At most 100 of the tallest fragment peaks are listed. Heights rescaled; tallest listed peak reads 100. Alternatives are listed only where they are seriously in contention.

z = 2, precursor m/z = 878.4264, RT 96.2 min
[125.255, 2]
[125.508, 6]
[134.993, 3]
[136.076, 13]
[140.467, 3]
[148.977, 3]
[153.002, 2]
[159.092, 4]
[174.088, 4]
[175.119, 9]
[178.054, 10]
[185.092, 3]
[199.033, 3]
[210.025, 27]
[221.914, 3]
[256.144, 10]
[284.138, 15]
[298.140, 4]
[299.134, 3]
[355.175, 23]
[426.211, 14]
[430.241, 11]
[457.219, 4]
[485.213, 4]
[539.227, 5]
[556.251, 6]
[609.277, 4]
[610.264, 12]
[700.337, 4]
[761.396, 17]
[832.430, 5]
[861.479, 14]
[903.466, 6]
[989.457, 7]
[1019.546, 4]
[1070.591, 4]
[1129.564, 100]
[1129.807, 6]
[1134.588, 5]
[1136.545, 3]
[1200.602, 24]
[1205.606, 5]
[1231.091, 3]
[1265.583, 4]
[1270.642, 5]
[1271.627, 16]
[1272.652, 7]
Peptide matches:
1) NSPWAAPEAAPAYPSAR [very strong, 99%]
Formula: C79H114N22O24; Monoisotopic mass: 1754.8376 Da; Error: +0.3 ppm; Intensity explained: 71%; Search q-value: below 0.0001; Protein match: Uncharacterized protein (LtaPh_1301300, A0A640KC34); Residues: 35-51; Species: Leishmania tarentolae; Stretches of unproven order: N1-P3, P7-E8, P11-Y13, P14-A16
Ions assigned: 175.119 = y1, 430.241 = y4, 761.396 = y7, 832.430 = y8, 903.466 = y9, 1129.564 = y11, 1200.602 = y12, 1271.627 = y13, 299.134 = b3, 485.213 = b4, 556.251 = b5, 539.227 = b5-NH3, 609.277 = b6-H2O, 610.264 = b6-NH3, 174.088 = a2, 457.219 = a4, 185.092 = internal SP, 256.144 = internal PW-CO, 284.138 = internal PW, 298.140 = internal APE, 355.175 = internal PWA, 426.211 = internal PWAA, 136.076 = imm(Y), 159.092 = imm(W)
Likely co-fragmented peptide: YGPSREIADFEYADGTPSSISSKR/3 at m/z 878.42, with 861.479 = y8, 1019.546 = y10, 1205.606 = y12, 1265.583 = b11

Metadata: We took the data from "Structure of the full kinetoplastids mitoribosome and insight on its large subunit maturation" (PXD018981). The study's record names Leishmania tarentolae and Trypanosoma cruzi cruzi. Peptides were generated by digestion with trypsin. How were the spectra acquired? On Q Exactive, using HCD.